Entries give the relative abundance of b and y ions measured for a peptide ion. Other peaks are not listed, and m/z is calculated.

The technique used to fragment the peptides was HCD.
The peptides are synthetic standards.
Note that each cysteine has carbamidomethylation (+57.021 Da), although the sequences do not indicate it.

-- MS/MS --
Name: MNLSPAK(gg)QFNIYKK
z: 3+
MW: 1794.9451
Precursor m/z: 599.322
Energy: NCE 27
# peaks
147.11   5 [y(1)];
246.09   45 [b(2)];
275.21   6 [y(2)];
359.17   10 [b(3)];
438.27   7 [y(3)];
446.21   4 [b(4)];
551.36   2 [y(4)];
591.84   4 [y(8) 2+];
627.35   5 [y(9) 2+];
665.40   5 [y(5)];
675.88   100 [y(10) 2+];
719.40   69 [y(11) 2+];
775.94   40 [y(12) 2+];
812.47   7 [y(6)];
832.96   32 [y(13) 2+];
940.53   6 [y(7)];
1182.66   2 [y(8)];
1253.70   2 [y(9)];
1350.75   5 [y(10)];
1437.78   1 [y(11)]

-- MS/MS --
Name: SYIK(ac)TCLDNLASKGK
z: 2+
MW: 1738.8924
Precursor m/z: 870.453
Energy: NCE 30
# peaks
147.11   3 [y(1)];
204.13   20 [y(2)];
251.10   57 [b(2)];
332.23   11 [y(3)];
364.19   19 [b(3)];
419.26   25 [y(4)];
490.30   20 [y(5)];
534.29   18 [b(4)];
603.38   7 [y(6)];
603.81   5 [y(11) 2+];
635.34   7 [b(5)];
688.86   50 [y(12) 2+];
717.43   24 [y(7)];
745.41   53 [y(13) 2+];
795.37   2 [b(6)];
826.94   4 [y(14) 2+];
832.45   21 [y(8)];
945.54   19 [y(9)];
1023.48   3 [b(8)];
1105.57   49 [y(10)];
1206.61   100 [y(11)];
1250.61   5 [b(10)];
1321.65   2 [b(11)];
1376.72   43 [y(12)];
1489.80   7 [y(13)]

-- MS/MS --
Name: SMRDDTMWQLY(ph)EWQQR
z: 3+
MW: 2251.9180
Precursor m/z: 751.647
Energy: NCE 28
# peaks
175.12   19 [y(1)];
303.18   21 [y(2)];
431.24   29 [y(3)];
512.20   13 [b(8) 2+];
551.74   23 [y(7) 2+];
576.23   17 [b(9) 2+];
605.23   5 [b(5)];
615.77   4 [y(8) 2+];
617.32   34 [y(4)];
632.78   5 [b(10) 2+];
706.28   20 [b(6)];
708.81   4 [y(9) 2+];
746.36   37 [y(5)];
754.29   3 [b(11) 2+];
837.32   100 [b(7)];
989.39   90 [y(6)];
1023.40   51 [b(8)];
1102.47   64 [y(7)];
1151.46   49 [b(9)];
1264.54   4 [b(10)]

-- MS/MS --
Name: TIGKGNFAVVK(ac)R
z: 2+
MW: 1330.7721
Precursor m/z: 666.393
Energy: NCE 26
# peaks
175.12   6 [y(1)];
215.14   16 [b(2)];
272.16   3 [b(3)];
345.22   6 [y(2)];
400.26   5 [b(4)];
444.29   8 [y(3)];
457.28   2 [b(5)];
530.82   16 [y(9) 2+];
543.36   8 [y(4)];
559.33   100 [y(10) 2+];
571.32   2 [b(6)];
614.40   17 [y(5)];
615.87   8 [y(11) 2+];
718.39   4 [b(7)];
761.47   10 [y(6)];
789.43   2 [b(8)];
875.51   10 [y(7)];
888.49   4 [b(9)];
932.53   60 [y(8)];
987.56   7 [b(10)];
1117.65   30 [y(10)];
1157.67   2 [b(11)]